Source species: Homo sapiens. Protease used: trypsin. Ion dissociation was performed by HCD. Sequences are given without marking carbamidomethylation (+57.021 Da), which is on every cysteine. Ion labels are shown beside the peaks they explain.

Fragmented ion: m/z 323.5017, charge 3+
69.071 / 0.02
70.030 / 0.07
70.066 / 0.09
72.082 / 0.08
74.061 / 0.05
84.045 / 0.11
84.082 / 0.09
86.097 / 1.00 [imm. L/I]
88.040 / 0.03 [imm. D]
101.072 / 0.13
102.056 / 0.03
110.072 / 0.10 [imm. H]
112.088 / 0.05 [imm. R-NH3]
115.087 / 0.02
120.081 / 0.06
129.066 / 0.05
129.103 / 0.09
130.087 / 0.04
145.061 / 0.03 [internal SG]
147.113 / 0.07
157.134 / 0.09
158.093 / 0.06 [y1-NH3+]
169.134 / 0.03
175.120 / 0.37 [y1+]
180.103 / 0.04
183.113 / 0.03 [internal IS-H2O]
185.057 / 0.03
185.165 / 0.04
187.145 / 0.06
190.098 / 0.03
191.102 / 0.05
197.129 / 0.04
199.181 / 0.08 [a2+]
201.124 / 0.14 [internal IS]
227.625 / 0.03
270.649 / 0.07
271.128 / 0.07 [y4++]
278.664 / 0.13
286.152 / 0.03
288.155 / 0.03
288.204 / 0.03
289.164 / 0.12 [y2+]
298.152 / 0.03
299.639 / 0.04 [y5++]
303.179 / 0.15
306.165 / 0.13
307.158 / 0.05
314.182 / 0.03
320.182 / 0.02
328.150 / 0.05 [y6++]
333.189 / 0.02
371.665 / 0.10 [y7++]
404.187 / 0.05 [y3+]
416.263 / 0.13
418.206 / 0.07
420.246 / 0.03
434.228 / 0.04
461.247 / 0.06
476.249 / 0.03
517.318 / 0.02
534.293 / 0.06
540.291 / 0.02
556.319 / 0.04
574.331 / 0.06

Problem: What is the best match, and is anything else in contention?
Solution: LISGGHDNR - very strong

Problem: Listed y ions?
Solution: y1, y2, y3, y4, y5, y6 and y7.

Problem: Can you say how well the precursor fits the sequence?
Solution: The m/z should be 323.5018 in theory, so the error is -0.3 ppm.

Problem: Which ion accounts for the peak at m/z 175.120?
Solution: At m/z 175.120: y1+, corresponding to the last residue (R), charge 1+.